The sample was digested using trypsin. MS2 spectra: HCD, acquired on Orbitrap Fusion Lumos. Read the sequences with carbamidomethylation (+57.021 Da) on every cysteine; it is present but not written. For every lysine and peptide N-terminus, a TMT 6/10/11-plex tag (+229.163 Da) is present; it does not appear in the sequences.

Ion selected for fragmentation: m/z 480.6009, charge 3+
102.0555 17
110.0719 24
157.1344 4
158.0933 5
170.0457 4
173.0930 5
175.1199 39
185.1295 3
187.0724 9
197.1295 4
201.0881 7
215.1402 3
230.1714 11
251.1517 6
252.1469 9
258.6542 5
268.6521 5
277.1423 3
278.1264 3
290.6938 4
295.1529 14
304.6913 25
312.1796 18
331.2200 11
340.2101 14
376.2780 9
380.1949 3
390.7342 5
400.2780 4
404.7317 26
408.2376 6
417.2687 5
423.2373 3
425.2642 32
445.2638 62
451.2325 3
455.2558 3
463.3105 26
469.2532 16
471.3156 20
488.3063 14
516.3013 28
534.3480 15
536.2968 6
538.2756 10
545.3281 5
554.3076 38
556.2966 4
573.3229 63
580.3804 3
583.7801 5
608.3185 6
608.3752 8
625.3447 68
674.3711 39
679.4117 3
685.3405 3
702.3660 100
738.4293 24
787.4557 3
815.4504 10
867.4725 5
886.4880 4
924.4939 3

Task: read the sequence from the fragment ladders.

With m/z 480.6009 and charge 3+, the precursor has a neutral mass of 1438.781 Da.

The y ladder begins at 19.018 (water plus a proton) and is read from the C-terminus:
y1 175.1199: +156.1021 = R
y2 312.1796: +137.0597 = H
y3 425.2642: +113.0846 = L/I
y4 554.3076: +129.0434 = E
y5 625.3447: +71.0371 = A
y6 738.4293: +113.0846 = L/I
y7 867.4725: +129.0432 = E
y8 924.4939: +57.0214 = G
From the final y ion to the full peptide (MH+): 515.29 = residues not identified by this step

b series read N-terminus first; origin at a proton (1.007):
b1 331.2200: +330.2127 = T with the terminal +229.16
b2 445.2638: +114.0438 = N
b3 516.3013: +71.0375 = A
b4 573.3229: +57.0216 = G
b5 702.3660: +129.0431 = E
b6 815.4504: +113.0844 = L/I
b7 886.4880: +71.0376 = A

The peptide matched here is TNAGELAELHR; its mass is calculated as 1438.773 Da. The mass differences alone cannot distinguish L from I.

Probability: 0.99
Peak assignments:
102.0555: imm E
110.0719: imm H
157.1344: internal LA-CO
158.0933: y1-NH3
173.0930: internal AE-CO
175.1199: y1
185.1295: internal LA
187.0724: internal GE
201.0881: internal AE
230.1714: whole tag
251.1517: internal LH
268.6521: y4-H2O 2+
295.1529: y2-NH3
312.1796: y2
331.2200: b1
380.1949: internal ELH
408.2376: y3-NH3
417.2687: a2
425.2642: y3
445.2638: b2
451.2325: internal AELH
488.3063: a3
516.3013: b3
536.2968: y4-H2O
545.3281: a4
554.3076: y4
556.2966: b4-NH3
573.3229: b4
608.3185: y5-NH3
625.3447: y5
674.3711: a5
685.3405: b5-NH3
702.3660: b5
738.4293: y6
787.4557: a6
815.4504: b6
867.4725: y7
886.4880: b7
924.4939: y8